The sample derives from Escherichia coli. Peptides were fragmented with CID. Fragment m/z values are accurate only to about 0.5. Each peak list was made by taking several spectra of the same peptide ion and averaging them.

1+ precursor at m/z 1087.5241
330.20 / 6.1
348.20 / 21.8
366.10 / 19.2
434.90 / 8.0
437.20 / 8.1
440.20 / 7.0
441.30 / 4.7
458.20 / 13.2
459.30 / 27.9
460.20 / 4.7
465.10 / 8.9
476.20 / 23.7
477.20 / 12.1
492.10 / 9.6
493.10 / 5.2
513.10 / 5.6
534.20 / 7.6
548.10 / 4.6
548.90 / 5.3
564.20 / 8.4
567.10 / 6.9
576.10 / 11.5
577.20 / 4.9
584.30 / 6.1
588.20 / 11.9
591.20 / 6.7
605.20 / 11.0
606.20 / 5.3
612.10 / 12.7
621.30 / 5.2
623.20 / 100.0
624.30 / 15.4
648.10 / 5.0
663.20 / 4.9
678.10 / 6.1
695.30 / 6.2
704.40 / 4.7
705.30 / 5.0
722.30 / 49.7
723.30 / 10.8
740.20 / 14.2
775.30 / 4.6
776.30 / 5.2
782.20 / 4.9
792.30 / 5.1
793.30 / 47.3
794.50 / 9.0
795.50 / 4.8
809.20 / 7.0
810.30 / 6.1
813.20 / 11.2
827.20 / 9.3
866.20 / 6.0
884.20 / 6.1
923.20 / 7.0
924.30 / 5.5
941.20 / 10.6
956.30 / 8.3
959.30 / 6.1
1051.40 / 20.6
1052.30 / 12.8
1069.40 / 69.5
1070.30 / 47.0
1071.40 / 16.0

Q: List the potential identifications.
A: MYAVFQSGGK
Posterior probability: 0.99

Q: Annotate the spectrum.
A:
y4 348.20
b3 366.10
y5-H2O 458.20
b4 465.10
y5 476.20
y6-H2O 605.20
y6-H2O M+1 606.20
b5 612.10
y6 623.20
y6 M+1 624.30
y7 or b6-H2O 722.30
b6 740.20
y8 793.30
b7 827.20
b9 941.20
y9 956.30
precursor-H2O 1069.40

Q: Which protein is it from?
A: Large ribosomal subunit protein bL21 (rplU, P0AG48), residues 1 to 10.

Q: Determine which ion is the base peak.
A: The ion at m/z 623.20 is y6, corresponding to the last 6 residues (FQSGGK), charge 1+.